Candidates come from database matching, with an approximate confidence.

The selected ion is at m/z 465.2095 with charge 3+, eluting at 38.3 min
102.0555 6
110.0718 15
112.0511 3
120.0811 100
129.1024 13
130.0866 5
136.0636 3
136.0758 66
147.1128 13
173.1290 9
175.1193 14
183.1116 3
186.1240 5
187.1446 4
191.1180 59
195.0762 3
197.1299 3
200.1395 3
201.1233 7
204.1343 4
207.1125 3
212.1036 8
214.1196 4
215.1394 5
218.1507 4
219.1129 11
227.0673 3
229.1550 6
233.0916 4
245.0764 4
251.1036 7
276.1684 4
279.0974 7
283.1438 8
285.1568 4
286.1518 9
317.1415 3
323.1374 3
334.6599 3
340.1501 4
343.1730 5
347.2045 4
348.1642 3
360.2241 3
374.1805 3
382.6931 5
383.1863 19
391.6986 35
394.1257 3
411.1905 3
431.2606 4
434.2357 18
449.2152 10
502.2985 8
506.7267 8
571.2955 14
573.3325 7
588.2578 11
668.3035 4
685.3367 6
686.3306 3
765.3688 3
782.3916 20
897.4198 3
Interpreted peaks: 175.1193 y1, 276.1684 y2, 347.2045 y3, 434.2357 y4, 571.2955 y5, 286.1518 y5 2+, 685.3367 y6, 343.1730 y6 2+, 782.3916 y7, 391.6986 y7 2+, 897.4198 y8, 449.2152 y8 2+, 506.7267 y9 2+, 588.2578 y10 2+, 219.1129 b2, 334.6599 y6-NH3 2+, 765.3688 y7-NH3, 382.6931 y7-H2O 2+, 383.1863 y7-NH3 2+, 191.1180 a2, 212.1036 PN internal, 251.1036 YD-CO internal, 279.0974 YD internal, 394.1257 YDD internal, 110.0718 immonium H, 120.0811 immonium F, 136.0758 immonium Y
Putative peptide: AFYDDPNHSATR
ID confidence: 99%
Chemical formula: C60H84N18O21
Precursor mass error: +0.6 ppm
Cleavages seen: 10 of 11
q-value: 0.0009
Neutral mass: 1392.607 Da
Residues the ladder does not order: A1-F2

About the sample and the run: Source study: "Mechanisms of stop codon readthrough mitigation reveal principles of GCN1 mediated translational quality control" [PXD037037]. Species in the dataset: Caenorhabditis elegans and Homo sapiens. The peptides come from proteins digested with trypsin. Instrument: Q Exactive HF, HCD.